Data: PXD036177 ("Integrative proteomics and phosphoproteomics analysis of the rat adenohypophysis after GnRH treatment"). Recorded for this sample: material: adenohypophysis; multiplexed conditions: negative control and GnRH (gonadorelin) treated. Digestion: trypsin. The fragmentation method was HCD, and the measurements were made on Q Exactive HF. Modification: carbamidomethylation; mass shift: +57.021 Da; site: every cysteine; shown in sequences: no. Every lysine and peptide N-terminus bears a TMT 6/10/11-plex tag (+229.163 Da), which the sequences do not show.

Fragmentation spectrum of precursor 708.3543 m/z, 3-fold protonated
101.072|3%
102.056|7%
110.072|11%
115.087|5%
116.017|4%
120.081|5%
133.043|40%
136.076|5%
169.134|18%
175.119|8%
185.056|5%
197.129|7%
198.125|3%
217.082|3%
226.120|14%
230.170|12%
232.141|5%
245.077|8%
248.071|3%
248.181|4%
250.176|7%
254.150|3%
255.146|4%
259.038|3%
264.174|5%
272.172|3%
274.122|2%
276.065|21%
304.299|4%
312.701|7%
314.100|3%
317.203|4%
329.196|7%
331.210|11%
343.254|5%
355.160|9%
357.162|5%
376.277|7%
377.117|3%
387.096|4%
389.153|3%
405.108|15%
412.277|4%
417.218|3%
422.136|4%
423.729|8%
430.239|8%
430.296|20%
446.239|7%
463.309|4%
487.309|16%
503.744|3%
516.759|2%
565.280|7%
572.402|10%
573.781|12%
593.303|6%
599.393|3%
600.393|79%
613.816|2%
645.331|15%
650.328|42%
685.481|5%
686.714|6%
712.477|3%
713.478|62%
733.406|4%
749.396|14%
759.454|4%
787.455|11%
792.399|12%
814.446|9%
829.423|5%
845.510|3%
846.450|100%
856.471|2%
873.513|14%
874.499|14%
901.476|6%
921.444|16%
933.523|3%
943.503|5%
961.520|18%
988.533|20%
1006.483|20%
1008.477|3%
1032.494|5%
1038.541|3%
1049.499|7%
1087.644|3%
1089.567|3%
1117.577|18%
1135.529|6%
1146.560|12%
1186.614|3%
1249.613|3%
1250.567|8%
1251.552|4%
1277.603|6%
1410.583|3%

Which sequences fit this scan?
SLGLICDECPVGYTGPR [99%]

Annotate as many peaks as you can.
102.056 [Imm-E] | 133.043 [Imm-C(cam)] | 136.076 [Imm-Y] | 169.134 [internal PV-CO] | 175.119 [y1] | 197.129 [internal PV] | 217.082 [internal DE-CO] | 230.170 [intact tag] | 245.077 [internal DE] | 248.071 [internal CD-CO] | 254.150 [internal PVG] | 255.146 [y2-NH3] | 272.172 [y2] | 274.122 [internal IC] | 276.065 [internal CD] | 317.203 [b1] | 329.196 [y3] | 357.162 [internal CPV] | 387.096 [internal CDE-H2O] | 389.153 [internal ICD] | 405.108 [internal CDE] | 412.277 [b2-H2O] | 417.218 [internal PVGY] | 423.729 [y8++] | 430.239 [y4] | 487.309 [b3] | 503.744 [y9++] | 572.402 [a4] | 593.303 [y5] | 600.393 [b4] | 650.328 [y6] | 685.481 [a5] | 713.478 [b5] | 749.396 [y7] | 829.423 [y8-NH3] | 845.510 [a6] | 846.450 [y8] | 873.513 [b6] | 988.533 [b7] | 1006.483 [y9] | 1117.577 [b8] | 1135.529 [y10] | 1249.613 [a9] | 1277.603 [b9] | 1410.583 [y12]

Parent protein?
Laminin subunit alpha 2 (Lama2, A0A8I5ZPP7), residues 914 to 930; it is shared, with other genes numbering 1.

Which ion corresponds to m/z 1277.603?
The signal at m/z 1277.603 is annotated b9: the first 9 residues (SLGLICDEC), charge 1+.